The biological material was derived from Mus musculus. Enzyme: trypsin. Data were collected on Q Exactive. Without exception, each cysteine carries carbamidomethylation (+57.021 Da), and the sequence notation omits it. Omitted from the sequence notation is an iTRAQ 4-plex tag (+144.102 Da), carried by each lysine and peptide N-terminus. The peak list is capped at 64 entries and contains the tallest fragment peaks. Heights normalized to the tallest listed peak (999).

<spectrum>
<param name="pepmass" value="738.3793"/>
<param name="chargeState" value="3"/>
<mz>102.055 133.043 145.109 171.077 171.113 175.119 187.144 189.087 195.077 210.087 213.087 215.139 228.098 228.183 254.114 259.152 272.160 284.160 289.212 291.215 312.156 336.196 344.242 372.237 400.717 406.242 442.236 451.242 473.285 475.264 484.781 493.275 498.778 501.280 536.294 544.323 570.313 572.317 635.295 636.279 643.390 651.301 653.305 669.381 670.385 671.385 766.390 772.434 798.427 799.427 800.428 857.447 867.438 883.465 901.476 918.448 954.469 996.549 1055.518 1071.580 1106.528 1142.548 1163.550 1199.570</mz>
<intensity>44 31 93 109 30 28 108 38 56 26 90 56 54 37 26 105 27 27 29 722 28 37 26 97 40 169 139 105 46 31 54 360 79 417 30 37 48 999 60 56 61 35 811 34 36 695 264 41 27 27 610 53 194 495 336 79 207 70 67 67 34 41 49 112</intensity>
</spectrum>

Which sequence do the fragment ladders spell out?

Precursor m/z 738.3793, charge 3+, neutral mass 2212.116 Da.

The y ladder begins at 19.018 (water plus a proton) and is read from the C-terminus:
y1 291.215: +272.197 = K(+144.10)
y2 406.242: +115.027 = D
y3 493.275: +87.033 = S
y4 653.305: +160.030 = C(+57.02)
y5 766.390: +113.085 = L/I
y6 867.438: +101.048 = T
y7 954.469: +87.031 = S
y8 1055.518: +101.049 = T
y9 1142.548: +87.030 = S
y10 1199.570: +57.022 = G
Intact peptide (MH+) less the final y ion: 1013.55 = an unread stretch

In the b series, reading runs from the N-terminus and begins at a proton (1.007):
b1 259.152: +258.145 = N with the terminal +144.10
b2 372.237: +113.085 = L/I
b3 501.280: +129.043 = E
b4 572.317: +71.037 = A
b5 671.385: +99.068 = V
b6 800.428: +129.043 = E
b7 901.476: +101.048 = T
b9 1071.580: +170.104 = possibly A + V, or G + L/I (order not shown)

Across the two ladders, b 901.476 to the complement of y 1199.570: 113.08 = L/I

NLEAVETLGSTSTICSDK is the matched peptide, and its calculated mass is 2212.114 Da. Note that the steps do not separate L from I.

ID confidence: very strong, 99%
Assigned peaks:
E immonium	102.055
C(cam) immonium	133.043
whole tag	145.109
int(ST-H2O)	171.077
int(AV)	171.113
int(TL-CO)	187.144
int(ST)	189.087
int(TL)	215.139
b1	259.152
int(TLG)	272.160
y1	291.215
a2	344.242
b2	372.237
y2	406.242
a3	473.285
y3-H2O	475.264
y3	493.275
b3	501.280
a4	544.323
b4	572.317
y4-H2O	635.295
y4-NH3	636.279
a5	643.390
y4	653.305
b5	671.385
y5	766.390
a6	772.434
b6	800.428
y6	867.438
b7-H2O	883.465
b7	901.476
y7	954.469
b8-H2O	996.549
y8	1055.518
b9	1071.580
y9	1142.548
y10	1199.570